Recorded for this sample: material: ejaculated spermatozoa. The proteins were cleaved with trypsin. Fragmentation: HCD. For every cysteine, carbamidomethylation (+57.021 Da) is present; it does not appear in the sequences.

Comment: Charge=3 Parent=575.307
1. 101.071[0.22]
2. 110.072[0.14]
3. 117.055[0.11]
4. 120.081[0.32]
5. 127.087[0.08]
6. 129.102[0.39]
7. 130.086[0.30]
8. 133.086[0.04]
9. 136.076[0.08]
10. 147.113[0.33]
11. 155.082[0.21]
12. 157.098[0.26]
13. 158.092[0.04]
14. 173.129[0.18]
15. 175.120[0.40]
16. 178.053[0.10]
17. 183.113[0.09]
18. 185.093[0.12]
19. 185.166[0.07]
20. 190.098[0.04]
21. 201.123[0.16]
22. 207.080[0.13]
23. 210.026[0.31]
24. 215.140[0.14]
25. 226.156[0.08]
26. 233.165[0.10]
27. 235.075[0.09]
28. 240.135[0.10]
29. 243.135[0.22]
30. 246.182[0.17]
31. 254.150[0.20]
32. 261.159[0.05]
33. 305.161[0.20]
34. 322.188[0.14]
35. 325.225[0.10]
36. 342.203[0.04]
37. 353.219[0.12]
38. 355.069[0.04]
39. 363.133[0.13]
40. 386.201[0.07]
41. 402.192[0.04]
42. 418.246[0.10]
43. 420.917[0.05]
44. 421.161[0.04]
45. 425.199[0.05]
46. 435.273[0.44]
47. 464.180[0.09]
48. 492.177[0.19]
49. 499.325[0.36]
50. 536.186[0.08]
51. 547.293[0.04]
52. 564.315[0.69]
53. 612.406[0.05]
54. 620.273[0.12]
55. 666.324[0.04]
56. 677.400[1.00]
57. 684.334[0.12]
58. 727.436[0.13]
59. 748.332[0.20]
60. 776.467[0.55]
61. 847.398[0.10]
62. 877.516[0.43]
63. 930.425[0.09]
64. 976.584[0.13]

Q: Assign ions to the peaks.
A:
ion	m/z
y5	677.400
y4	564.315
y6	776.467
y3	435.273
y7	877.516
y1	175.120
imm F	120.081
internal LE	243.135
imm Q	101.071
y2-NH3	305.161
b6	748.332
b4	492.177
internal VT-CO	173.129
internal VT	201.123
internal LE-CO	215.140
y2	322.188
b3	363.133
a2	207.080
y8	976.584
b5	620.273
b6-CH4SO	684.334
y3-NH3	418.246
b7	847.398
internal LF-CO	233.165
b2	235.075
internal VT-H2O	183.113
a4	464.180
internal LF	261.159
y4-NH3	547.293
internal VLE	342.203
y1-NH3	158.092

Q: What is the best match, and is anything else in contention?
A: M[Oxidation]SQEKQVTVLELFR (confidence 0.99)

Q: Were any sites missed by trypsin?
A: 1 altogether: after K5.

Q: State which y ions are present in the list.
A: y1, y2, y3, y4, y5, y6, y7 and y8.

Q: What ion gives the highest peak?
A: The identity of the m/z 677.400 peak is y5: the last 5 residues (LELFR), charge 1+.